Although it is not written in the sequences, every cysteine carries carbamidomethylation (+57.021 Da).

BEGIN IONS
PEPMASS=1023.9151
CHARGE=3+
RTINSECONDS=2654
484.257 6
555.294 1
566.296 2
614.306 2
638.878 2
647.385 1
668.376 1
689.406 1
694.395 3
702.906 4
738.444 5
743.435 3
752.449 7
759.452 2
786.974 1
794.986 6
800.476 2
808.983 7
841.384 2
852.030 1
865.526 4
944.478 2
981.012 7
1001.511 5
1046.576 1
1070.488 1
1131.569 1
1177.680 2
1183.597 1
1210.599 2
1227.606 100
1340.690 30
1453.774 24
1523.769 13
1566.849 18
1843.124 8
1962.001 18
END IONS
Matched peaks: 484.257 is y4 | 555.294 is y5 +A | 668.376 is y6 +L | 944.478 is y8 +FE | 1001.511 is y9 +G | 1227.606 is y11 +PE | 614.306 is y11 2+ | 1340.690 is y12 +L | 1453.774 is y13 +I | 1566.849 is y14 +L | 566.296 is b6 | 694.395 is b7 +K | 1177.680 is b12 | 638.878 is b13 2+ +V | 702.906 is b15 2+ +GA | 752.449 is b16 2+ +V | 808.983 is b17 2+ +L | 865.526 is b18 2+ +I | 1843.124 is b19 +L | 743.435 is b16-H2O 2+ | 800.476 is b17-NH3 2+
Candidates, best first:
#1 (-17.03)-QVLANGKKGALNVGAVLILPEGFELAPPDR - highly likely
Formula: C140H229N37O40
Calculated mass: 3068.7023 Da
Intensity explained: 79%
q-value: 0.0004
Neutral mass: 3068.723 Da
Order taken from the database: Q1-G6, K8-N12, G14-A15, P20-E21, F23-E24, P27-R30

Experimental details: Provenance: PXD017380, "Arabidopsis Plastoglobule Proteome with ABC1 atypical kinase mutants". Sample organism: Arabidopsis thaliana. Thylakoids pelleted from leaf homogenate; plastoglobules released by sonication and floated on sucrose, lyophilized; SDS-PAGE, lanes cut into 7 or 9 slices, in-gel trypsin digestion; label-free nano-LC-MS/MS on Q Exactive. Conditions of this sample: strain: Col-0; time: 2.5 weeks growth; medium: soil, 16 hour photoperiod. Peptides were generated by digestion with trypsin. The experiment used Q Exactive as its mass spectrometer.